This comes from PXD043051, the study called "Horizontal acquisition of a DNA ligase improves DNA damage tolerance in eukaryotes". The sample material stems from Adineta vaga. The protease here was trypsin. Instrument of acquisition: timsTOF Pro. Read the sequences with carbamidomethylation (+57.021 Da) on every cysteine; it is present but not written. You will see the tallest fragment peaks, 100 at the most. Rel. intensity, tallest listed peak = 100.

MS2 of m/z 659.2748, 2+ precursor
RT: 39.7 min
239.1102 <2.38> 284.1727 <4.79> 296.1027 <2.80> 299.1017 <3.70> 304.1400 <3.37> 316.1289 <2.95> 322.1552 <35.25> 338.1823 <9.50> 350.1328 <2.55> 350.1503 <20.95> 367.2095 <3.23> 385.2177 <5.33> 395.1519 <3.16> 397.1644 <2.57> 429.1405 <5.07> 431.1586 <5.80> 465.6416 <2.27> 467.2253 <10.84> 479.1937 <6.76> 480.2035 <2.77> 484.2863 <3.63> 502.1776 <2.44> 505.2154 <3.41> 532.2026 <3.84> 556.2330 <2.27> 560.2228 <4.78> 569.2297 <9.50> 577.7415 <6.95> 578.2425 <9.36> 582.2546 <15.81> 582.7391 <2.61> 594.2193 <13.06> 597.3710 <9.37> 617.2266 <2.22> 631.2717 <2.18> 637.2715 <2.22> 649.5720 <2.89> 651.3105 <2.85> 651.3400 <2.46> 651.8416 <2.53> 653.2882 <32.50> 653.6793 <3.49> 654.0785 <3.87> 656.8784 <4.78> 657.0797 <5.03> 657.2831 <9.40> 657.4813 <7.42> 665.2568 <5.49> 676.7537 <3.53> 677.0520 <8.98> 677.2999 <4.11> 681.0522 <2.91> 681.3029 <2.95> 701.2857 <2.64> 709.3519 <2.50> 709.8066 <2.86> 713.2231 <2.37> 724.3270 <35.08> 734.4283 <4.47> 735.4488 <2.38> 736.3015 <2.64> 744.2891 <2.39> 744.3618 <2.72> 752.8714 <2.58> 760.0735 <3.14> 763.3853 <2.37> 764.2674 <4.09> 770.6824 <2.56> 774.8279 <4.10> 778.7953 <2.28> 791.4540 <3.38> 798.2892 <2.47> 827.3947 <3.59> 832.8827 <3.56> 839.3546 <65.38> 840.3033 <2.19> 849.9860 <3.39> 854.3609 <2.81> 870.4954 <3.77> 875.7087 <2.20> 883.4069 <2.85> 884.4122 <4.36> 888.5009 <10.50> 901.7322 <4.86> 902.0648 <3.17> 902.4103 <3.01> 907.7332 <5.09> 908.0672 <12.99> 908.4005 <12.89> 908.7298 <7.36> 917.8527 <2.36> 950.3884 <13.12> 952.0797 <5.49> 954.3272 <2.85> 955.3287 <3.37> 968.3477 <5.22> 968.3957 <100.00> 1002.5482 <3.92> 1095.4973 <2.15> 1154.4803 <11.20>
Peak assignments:
- 338.1823: y2+ +YR
- 467.2253: y3+ +E
- 582.2546: y4+ +D
- 653.2882: y5+ +A
- 724.3270: y6+ +A
- 839.3546: y7+ +D
- 968.3957: y8+ +E
- 1154.4803: y9+ +W
- 577.7415: y9++
- 350.1503: b2+ +YW
- 479.1937: b3+ +E
- 594.2193: b4+ +D
- 665.2568: b5+ +A
- 736.3015: b6+ +A
- 950.3884: y8-H2O+
- 569.2297: y9-NH3++
- 322.1552: a2+
- 316.1289: WE internal
- 431.1586: WED internal
- 578.2425: y9++ 13C
Peptide matches:
* YWEDAADEYR, probability 0.99
PTMs: none | Formula: C59H76N14O21 | Calculated mass: 1316.5309 Da | Bonds covered: 8 of 9